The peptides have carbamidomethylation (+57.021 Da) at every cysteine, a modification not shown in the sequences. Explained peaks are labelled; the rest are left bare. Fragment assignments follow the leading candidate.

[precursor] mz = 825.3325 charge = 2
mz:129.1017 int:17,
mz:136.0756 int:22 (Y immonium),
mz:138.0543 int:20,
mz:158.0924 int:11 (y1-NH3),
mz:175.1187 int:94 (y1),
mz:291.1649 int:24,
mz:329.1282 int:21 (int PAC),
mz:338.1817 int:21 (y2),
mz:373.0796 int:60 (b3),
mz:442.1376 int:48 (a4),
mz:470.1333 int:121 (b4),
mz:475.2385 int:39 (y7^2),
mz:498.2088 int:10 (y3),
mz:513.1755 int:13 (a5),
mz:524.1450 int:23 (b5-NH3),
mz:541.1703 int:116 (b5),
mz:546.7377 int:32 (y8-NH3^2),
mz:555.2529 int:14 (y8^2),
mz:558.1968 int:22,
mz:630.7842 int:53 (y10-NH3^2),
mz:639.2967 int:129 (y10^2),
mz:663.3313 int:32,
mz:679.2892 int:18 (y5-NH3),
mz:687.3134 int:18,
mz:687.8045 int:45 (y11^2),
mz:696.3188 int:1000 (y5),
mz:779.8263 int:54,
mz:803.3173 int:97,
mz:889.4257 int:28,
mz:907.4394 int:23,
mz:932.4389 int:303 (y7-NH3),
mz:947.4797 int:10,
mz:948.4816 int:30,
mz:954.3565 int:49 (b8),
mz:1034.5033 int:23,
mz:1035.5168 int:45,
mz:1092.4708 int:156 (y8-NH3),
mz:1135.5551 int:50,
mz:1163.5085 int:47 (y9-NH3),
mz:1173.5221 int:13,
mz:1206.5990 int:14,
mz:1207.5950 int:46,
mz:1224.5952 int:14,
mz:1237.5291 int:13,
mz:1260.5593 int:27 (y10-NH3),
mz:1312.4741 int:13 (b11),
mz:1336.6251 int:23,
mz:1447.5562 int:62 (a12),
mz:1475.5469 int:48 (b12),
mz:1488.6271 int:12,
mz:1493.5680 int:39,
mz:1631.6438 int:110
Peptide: CDN(-nh3)PACPRPTCYR
Confidence: favoured, 75%
Precursor neutral mass: 1648.650 Da

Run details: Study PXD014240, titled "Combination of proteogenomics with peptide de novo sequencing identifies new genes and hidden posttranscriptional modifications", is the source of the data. The biological material was derived from Sordaria macrospora. Sample conditions: strain: R19027 (wild type); genotype: wild type; genome: PRJNA391581; material: mycelium; time: 7 days; medium: BMM liquid medium; method: trypsin digestion, pH 8. The protease used was trypsin.